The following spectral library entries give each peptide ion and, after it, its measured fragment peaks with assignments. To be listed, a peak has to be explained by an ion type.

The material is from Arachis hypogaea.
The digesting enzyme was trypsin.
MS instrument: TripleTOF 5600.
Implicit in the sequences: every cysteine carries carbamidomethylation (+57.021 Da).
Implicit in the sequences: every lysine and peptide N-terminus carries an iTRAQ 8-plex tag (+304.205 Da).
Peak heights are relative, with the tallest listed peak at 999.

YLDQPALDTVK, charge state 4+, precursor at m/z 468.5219
136.076 324 imm(Y)
282.180 75 int. PAL
305.211 194 cleaved tag
330.163 49 int. LDT
357.184 42 int. LDQ
440.277 155 y5(2+)
451.315 999 y1
550.393 95 y2
553.377 56 a2
581.362 162 b2
651.426 44 y3
696.398 281 b3
766.469 52 y4
824.459 316 b4
879.559 39 y5
921.492 49 b5
992.528 93 b6
Estimated confidence: 99%